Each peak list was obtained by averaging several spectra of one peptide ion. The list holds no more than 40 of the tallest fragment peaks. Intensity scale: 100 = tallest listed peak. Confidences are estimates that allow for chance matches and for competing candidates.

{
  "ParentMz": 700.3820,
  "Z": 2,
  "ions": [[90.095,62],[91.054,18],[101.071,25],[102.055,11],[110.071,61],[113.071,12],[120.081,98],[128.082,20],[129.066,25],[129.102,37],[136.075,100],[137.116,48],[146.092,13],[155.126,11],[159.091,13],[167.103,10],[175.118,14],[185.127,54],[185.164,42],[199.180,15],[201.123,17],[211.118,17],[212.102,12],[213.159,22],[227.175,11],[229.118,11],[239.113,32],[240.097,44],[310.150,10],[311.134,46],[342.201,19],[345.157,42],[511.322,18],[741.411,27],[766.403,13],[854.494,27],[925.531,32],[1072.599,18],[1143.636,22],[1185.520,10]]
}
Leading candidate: QQAFALTEVVQR[Label:13C(6)15N(4)]
Probability correct: 99%
Modifications: a heavy SILAC label on R12
Formula: C55[13C]6H100N14[15N]4O19
Calculated mass: 1398.7495 Da
Intensity explained: 41%
Cleavages seen: 7 of 11
Protein match: Chromosome partition protein MukB (mukB, P22523)
Species: Escherichia coli
Ions assigned: {"a_1": 101.07, "E immonium": 102.06, "F immonium": 120.08, "y_1": 185.13, "b_2-H2O": 239.11, "b_2-NH3": 240.10, "b_3-H2O": 310.15, "b_3-NH3": 311.13, "y_4": 511.32, "y_6": 741.41, "y_7": 854.49, "y_8": 925.53, "y_9": 1072.60, "y_10": 1143.64}

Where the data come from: Origin (species): Escherichia coli. Fragmentation | HCD.